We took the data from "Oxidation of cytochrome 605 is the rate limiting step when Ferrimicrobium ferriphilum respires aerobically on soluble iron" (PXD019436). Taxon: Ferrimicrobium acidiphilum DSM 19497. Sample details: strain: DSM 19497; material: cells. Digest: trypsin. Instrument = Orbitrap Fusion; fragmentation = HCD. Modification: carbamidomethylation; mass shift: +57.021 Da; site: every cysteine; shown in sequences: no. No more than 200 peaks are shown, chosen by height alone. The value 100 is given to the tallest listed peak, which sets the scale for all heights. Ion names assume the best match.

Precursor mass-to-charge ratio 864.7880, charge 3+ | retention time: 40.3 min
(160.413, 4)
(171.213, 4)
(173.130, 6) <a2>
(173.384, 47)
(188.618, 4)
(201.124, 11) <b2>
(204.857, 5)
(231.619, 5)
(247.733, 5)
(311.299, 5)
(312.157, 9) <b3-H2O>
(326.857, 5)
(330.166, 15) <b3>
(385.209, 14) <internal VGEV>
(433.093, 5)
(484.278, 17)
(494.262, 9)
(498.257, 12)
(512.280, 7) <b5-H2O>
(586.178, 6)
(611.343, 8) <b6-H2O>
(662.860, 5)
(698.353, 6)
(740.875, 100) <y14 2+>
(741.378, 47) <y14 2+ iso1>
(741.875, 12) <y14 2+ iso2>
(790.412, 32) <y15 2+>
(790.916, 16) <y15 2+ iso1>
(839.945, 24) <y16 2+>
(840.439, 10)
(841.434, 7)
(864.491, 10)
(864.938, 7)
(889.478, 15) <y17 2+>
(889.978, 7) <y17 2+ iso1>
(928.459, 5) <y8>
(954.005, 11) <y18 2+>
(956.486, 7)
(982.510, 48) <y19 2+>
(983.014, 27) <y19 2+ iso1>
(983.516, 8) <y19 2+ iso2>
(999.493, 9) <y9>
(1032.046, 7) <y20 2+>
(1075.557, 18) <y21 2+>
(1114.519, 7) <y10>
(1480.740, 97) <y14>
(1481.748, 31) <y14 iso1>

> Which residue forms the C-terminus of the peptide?
Residue: arginine (R).

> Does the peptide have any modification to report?
The answer is yes: deamidation on Q22.

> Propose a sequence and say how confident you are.
SLELSVGEVVVPGIVDASHAEQ(+0.98)LSR (fairly high, 85%)

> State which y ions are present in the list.
y8, y9, y10, y14, y15, y16, y17, y18, y19, y20 and y21.